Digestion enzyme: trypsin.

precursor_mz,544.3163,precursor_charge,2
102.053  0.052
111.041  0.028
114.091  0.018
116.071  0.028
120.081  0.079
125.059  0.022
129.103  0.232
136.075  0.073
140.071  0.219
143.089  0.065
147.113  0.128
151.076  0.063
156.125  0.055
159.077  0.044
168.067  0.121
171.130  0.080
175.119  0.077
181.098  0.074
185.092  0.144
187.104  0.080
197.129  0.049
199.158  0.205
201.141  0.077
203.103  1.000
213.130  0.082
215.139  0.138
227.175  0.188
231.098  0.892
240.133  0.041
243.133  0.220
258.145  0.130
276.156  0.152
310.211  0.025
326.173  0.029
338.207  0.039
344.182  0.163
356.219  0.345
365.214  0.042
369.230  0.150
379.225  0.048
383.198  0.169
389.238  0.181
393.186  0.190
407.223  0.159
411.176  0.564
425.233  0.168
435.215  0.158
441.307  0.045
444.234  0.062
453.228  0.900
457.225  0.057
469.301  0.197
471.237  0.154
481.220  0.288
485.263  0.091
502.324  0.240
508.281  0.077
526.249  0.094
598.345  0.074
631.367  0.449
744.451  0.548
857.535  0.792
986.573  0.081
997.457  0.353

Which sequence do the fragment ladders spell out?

Precursor (2+) at m/z 544.3163: neutral mass 1086.618 Da.

y fragments, read from the C-terminus, starting with one water and one proton (19.018):
y1 147.113: +128.095 = K
y2 276.156: +129.043 = E
y3 389.238: +113.082 = L/I
y4 502.324: +113.086 = L/I
y5 631.367: +129.043 = E
y6 744.451: +113.084 = L/I
y7 857.535: +113.084 = L/I
y8 986.573: +129.038 = E
Subtract the last y ion from the whole peptide (MH+): 101.05 = T

With a proton (1.007) as the starting point, the b ladder from the N-terminus reads:
b2 231.098: +230.091 = possibly E + T, or M + V
b3 344.182: +113.084 = L/I

Matched peptide: TELIELLEK. Calculated mass: 1086.617 Da. The mass differences alone cannot distinguish L from I.

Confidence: near certain
Peak annotations: 102.053 (immonium E) | 129.103 (y1-H2O) | 147.113 (y1) | 203.103 (a2) | 215.139 (internal EL-CO) | 227.175 (internal LI) | 231.098 (b2) | 243.133 (internal EL) | 258.145 (y2-H2O) | 276.156 (y2) | 326.173 (b3-H2O) | 338.207 (internal ELI-H2O) | 344.182 (b3) | 356.219 (internal ELI) | 389.238 (y3) | 469.301 (internal LIEL) | 485.263 (internal ELIE) | 502.324 (y4) | 631.367 (y5) | 744.451 (y6) | 857.535 (y7) | 986.573 (y8)